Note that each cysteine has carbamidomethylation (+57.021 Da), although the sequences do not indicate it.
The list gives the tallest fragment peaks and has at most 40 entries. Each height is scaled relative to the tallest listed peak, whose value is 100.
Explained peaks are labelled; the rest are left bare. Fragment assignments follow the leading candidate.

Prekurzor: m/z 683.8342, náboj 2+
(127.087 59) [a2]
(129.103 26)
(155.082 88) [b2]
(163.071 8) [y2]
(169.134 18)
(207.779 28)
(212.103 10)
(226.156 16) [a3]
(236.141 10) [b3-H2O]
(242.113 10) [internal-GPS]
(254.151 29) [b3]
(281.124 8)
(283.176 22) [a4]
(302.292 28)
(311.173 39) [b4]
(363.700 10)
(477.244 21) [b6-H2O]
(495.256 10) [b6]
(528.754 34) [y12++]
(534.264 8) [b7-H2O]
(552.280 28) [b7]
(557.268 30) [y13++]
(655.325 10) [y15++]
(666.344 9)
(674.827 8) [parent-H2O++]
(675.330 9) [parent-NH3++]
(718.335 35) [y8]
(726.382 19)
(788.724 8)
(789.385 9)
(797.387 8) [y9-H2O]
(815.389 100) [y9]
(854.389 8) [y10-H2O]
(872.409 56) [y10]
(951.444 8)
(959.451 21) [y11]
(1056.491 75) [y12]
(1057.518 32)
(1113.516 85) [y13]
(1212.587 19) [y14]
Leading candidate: GPVGPSGPPGKDGTSG (secure)
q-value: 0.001; Taxon: Homo sapiens; Cleavage: one end was not made by the enzyme; Residues the ladder does not order: P9-T14, S15-G16

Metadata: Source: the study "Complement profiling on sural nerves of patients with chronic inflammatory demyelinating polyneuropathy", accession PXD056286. Source organism: Homo sapiens. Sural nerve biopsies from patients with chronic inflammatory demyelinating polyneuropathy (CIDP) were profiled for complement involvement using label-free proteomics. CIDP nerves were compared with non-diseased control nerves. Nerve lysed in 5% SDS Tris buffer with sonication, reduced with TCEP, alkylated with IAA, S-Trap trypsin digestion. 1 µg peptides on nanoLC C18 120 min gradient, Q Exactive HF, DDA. Sample conditions: material: sural nerve. Digestion: trypsin. MS instrument: Q Exactive HF | fragmentation: HCD.